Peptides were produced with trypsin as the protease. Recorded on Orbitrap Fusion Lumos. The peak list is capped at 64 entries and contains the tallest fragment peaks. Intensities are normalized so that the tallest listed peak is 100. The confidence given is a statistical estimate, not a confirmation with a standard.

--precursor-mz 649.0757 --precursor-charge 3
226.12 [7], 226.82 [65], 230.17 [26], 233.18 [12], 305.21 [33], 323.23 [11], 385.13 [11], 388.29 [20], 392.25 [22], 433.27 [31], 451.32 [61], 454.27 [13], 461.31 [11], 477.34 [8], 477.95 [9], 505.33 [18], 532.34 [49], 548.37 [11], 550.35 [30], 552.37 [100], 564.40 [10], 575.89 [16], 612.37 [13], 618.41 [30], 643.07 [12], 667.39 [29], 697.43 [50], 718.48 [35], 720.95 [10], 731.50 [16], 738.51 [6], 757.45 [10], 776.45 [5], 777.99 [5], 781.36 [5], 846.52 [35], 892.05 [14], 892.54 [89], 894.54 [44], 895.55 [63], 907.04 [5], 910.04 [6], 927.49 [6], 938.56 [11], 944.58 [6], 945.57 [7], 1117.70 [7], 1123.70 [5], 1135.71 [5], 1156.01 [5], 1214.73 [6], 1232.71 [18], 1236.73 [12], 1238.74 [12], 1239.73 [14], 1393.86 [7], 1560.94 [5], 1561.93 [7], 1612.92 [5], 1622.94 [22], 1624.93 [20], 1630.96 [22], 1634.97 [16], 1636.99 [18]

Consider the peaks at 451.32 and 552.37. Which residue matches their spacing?
Observed 101.05, residue mass 101.05, matched to threonine (T).

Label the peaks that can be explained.
mz,ion
552.37,y2+
451.32,y1+
697.43,b7++
846.52,b5+
305.21,cleaved tag
550.35,y4++
618.41,b3+
667.39,y3+
392.25,b1+
505.33,b2+
731.50,b4+
643.07,parent-H2O+++
720.95,y7++
477.34,a2+
1393.86,b7+
1214.73,y5+
776.45,IDK(tmtpro)N(deam) internal

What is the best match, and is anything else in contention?
(tmtpro)-SILIDK(tmtpro)N(deam)TK(tmtpro) - 0.99

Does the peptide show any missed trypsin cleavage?
Yes; the enzyme missed 1, after K6.